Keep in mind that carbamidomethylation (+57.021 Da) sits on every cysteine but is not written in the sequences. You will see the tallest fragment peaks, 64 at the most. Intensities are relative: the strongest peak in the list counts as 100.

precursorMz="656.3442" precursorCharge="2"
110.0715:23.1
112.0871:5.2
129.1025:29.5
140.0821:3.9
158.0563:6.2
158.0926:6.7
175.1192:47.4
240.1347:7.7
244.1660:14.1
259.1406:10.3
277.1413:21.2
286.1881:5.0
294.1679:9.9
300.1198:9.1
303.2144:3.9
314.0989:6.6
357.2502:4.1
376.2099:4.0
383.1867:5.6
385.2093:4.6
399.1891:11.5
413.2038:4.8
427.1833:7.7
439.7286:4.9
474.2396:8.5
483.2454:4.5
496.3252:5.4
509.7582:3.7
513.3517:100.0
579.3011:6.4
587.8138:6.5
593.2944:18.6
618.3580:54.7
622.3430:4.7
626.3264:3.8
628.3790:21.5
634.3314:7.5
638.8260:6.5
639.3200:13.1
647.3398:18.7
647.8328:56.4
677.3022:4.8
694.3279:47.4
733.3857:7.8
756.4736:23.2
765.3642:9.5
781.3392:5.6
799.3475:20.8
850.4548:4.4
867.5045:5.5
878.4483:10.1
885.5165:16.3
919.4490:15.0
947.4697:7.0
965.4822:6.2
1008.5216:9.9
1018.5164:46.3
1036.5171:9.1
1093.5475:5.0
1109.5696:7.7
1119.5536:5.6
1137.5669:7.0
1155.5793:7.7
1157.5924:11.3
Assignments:
- y1 +R, 175.1192
- y2 +K, 303.2144
- y4 +PI, 513.3517
- y5 +D, 628.3790
- y6 +K, 756.4736
- y7 +E, 885.5165
- b3 +[Glu->pyro-Glu]-ESD, 314.0989
- b4 +L, 427.1833
- b7 +EKD, 799.3475
- y1-NH3, 158.0926
- y2-NH3, 286.1881
- y4-NH3, 496.3252
- y7-H2O, 867.5045
- b7-H2O, 781.3392
- a4, 399.1891
- precursor-H2O^2, 647.3398
- precursor-NH3^2, 647.8328
- Imm-R-NH3, 112.0871
Call: [Glu->pyro-Glu]-ESDLEKDPIKR (confidence 90%)
Modifications: cyclisation to pyroglutamate on the N-terminus | Formula: C56H94N16O20 | Monoisotopic mass: 1310.6830 Da | Cleavages seen: 7 of 10 | Precursor neutral mass: 1310.674 Da | Stretches of unproven order: E1-D3, P8-I9

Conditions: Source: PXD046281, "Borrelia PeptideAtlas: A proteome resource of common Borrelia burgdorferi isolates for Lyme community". Taxon: Borreliella burgdorferi. Sample conditions: run type: fraction series; strain: B31-5A4; extract: total proteome, high pH reversed-phase fractionation; fraction: fraction 6.